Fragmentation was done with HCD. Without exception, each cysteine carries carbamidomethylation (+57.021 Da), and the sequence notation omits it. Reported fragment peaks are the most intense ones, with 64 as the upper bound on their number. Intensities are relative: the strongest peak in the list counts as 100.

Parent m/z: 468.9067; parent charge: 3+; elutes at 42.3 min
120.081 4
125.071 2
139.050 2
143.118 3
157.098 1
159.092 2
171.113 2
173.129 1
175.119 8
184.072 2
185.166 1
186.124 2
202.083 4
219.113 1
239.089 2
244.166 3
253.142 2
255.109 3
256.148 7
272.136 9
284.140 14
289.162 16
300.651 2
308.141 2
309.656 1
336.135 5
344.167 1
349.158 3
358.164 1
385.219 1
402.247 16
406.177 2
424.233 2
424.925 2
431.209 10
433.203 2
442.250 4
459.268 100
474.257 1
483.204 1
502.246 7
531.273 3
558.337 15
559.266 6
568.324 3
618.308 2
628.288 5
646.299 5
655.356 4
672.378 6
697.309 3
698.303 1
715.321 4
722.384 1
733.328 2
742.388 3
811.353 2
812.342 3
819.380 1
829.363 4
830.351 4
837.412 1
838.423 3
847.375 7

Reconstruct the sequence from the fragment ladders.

The precursor's neutral mass is 1403.698 Da, given m/z 468.9067 and charge 3+.

y series (read from the C-terminus; start 19.018, water plus a proton):
y1 175.119: +156.101 = R
y2 289.162: +114.043 = N
y3 402.247: +113.085 = L/I
y4 459.268: +57.021 = G
y5 558.337: +99.069 = V
y6 672.378: +114.041 = N
Gap between the last y ion and the whole peptide (MH+): 732.33 = an unread stretch

With a proton (1.007) as the starting point, the b ladder from the N-terminus reads:
b2 284.140: +283.133 = a gap consistent with P + W
b3 431.209: +147.069 = F
b4 502.246: +71.037 = A
b5 559.266: +57.020 = G
b6 646.299: +87.033 = S
b7 733.328: +87.029 = S
b8 847.375: +114.047 = N

Reading, N- to C-terminus: <283.133>FAGSSNVGLNR (unresolved stretches are given as masses). Read L as L or I.

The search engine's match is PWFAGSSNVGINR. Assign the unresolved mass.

Gap 283.133 -> PW (283.132)
Total: 1403.695 Da calculated, 1403.698 Da from the precursor.

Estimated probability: 99%
Labelled peaks:
y1 +R	175.119
y2 +N	289.162
y3 +I	402.247
y4 +G	459.268
y5 +V	558.337
y6 +N	672.378
b2 +PW	284.140
b3 +F	431.209
b4 +A	502.246
b5 +G	559.266
b6 +S	646.299
b7 +S	733.328
b8 +N	847.375
y2-NH3	272.136
y3-NH3	385.219
y6-NH3	655.356
y7-NH3	742.388
b6-H2O	628.288
b7-H2O	715.321
b8-H2O	829.363
b8-NH3	830.351
a2	256.148
a5	531.273
a6	618.308
a8	819.380
internal GI-CO	143.118
internal VG	157.098
internal GI	171.113
internal SN-H2O	184.072
internal SN	202.083
internal FA	219.113
imm(F)	120.081
imm(W)	159.092